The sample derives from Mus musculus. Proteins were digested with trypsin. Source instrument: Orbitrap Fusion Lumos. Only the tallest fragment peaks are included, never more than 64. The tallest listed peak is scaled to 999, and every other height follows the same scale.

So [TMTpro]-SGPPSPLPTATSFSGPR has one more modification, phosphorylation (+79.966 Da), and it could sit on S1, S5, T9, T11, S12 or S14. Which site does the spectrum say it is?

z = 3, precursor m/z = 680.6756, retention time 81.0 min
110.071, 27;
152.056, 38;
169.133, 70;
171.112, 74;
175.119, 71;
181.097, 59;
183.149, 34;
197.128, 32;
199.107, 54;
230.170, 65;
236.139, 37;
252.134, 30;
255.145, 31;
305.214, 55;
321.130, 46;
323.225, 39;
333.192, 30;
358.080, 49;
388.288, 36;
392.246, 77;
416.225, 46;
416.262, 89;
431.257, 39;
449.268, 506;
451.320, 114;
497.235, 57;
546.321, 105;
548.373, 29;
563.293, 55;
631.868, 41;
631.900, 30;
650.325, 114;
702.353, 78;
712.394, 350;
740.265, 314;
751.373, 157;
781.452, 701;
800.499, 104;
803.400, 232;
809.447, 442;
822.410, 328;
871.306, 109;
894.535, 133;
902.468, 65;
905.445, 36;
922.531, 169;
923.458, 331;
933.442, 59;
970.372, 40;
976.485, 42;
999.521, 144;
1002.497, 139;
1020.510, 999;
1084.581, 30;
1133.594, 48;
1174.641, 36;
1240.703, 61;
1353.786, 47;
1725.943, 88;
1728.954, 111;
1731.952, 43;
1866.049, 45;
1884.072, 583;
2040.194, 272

The fragment evidence, b1+ at 392.246, b2+ at 449.268 and b3+ at 546.321, agrees with S5 but not with S1. The signal assigned to y9+ at 923.458, b7+ at 1020.510 and y11+ at 1133.594 is compatible with S5 and not with T9. S5, not T11, is consistent with y8+ at 822.410, y9+ at 923.458 and b7+ at 1020.510. Assigned site S5: [TMTpro]-SGPPS[Phospho]PLPTATSFSGPR.

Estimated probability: 0.99
Marked peaks:
mz,ion
171.112,internal PT-CO
175.119,y1+
181.097,internal PT-H2O
199.107,internal PT
252.134,internal GPP
255.145,y2-NH3+
305.214,tag ion
392.246,b1+
416.225,y4+
431.257,b2-H2O+
449.268,b2+
546.321,b3+
563.293,y5+
650.325,y6+
712.394,b5-H3PO4+
751.373,y7+
809.447,b6-H3PO4+
822.410,y8+
905.445,y9-H2O+
922.531,b7-H3PO4+
923.458,y9+
1002.497,b7-H2O+
1020.510,b7+
1133.594,y11+